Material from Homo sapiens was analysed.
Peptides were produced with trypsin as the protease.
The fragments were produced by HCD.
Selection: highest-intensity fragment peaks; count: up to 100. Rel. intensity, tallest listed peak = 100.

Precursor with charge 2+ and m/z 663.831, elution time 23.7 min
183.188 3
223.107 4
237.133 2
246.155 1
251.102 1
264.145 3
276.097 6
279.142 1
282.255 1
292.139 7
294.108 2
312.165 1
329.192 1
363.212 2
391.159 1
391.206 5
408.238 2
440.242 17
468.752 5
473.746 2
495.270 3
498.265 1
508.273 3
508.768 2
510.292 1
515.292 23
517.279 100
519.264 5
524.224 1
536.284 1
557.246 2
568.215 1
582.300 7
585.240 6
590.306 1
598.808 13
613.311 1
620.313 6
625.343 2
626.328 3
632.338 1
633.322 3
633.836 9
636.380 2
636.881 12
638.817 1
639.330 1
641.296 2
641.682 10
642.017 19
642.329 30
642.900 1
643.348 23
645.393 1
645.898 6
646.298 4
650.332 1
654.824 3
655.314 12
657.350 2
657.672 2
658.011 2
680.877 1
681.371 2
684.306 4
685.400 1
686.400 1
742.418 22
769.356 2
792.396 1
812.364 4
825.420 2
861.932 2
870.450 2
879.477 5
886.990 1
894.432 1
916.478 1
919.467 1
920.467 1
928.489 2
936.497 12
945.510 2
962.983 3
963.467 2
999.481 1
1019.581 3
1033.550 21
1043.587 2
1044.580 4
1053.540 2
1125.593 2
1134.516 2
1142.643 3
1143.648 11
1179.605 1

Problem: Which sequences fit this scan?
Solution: (carb)-SYPGHVQPATAR (very strong, 99%)

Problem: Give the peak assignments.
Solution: int HV 237.13, y2 246.16, b2-18 276.10, int PGH 292.14, b2 294.11, y3-18 329.19, b3 391.16, int PGHV 391.21, y8^2 440.24, y9^2 468.75, y5-17 498.27, y10-18^2 508.27, y10-17^2 508.77, y5 515.29, y10^2 517.28, int PGHVQ 519.26, a5 557.25, b5 585.24, y11^2 598.81, y6-18 625.34, y6-17 626.33, y6 643.35, parent-18^2 654.82, parent-17^2 655.31, b6 684.31, y7 742.42, b7 812.36, y8 879.48, y9-17 919.47, y9-17 M+1 920.47, y9 936.50, y10 1033.55

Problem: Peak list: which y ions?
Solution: y2, y5, y6, y7, y8, y9, y10 and y11.

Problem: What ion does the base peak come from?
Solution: The peak at m/z 517.279 comes from y10^2, that is, the last 10 residues (PGHVQPATAR), charge 2+.

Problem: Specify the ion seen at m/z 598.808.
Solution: The ion y11^2 accounts for m/z 598.808: the last 11 residues (YPGHVQPATAR), charge 2+.

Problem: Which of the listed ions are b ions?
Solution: b2, b3, b5, b6 and b7.